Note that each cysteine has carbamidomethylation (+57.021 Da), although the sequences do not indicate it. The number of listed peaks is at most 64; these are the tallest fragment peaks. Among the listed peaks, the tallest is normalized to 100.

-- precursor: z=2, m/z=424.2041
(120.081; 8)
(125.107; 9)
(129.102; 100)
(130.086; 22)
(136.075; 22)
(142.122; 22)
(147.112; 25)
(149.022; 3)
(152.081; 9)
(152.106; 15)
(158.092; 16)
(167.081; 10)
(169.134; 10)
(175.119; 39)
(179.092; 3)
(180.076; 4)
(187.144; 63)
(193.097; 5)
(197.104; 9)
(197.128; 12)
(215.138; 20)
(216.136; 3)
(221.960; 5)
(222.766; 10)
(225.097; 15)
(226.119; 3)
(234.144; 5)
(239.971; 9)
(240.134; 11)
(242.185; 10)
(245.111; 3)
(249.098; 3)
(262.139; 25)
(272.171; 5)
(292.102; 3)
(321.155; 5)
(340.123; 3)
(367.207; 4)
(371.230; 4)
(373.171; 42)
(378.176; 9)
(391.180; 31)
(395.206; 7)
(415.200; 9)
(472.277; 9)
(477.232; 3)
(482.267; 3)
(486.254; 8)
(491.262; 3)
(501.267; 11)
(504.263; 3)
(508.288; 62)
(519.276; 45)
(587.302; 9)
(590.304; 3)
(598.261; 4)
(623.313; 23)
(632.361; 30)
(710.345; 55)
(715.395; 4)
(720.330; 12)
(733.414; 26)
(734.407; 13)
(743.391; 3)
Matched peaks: 508.288 (y4+), 710.345 (y6+), 373.171 (internal-SDLG), 175.119 (y1+), 623.313 (y5+), 136.075 (immonium Y), 158.092 (y1-NH3+), 225.097 (b2+), 197.104 (a2+), 378.176 (y3-NH3+), 415.200 (prec-H2O++), 395.206 (y3+), 321.155 (y2-NH3+), 491.262 (y4-NH3+), 340.123 (b3+)
Possible sequences:
1. HSDLGYR - 0.98
Chemical formula: C36H54N12O12 | Theoretical neutral mass: 846.3984 Da | Precursor error: -5.6 ppm | Share of listed intensity explained: 33% | Bond coverage: 5 of 6 | Observed mass: 846.394 Da | Residues the ladder does not order: G5-Y6

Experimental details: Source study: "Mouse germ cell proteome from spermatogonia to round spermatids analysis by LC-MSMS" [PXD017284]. Taxonomy: Mus musculus. Sample details: material: male germ cells; fraction: fraction 5. The peptides come from proteins digested with trypsin. Note that the data were acquired on Q Exactive HF with HCD fragmentation.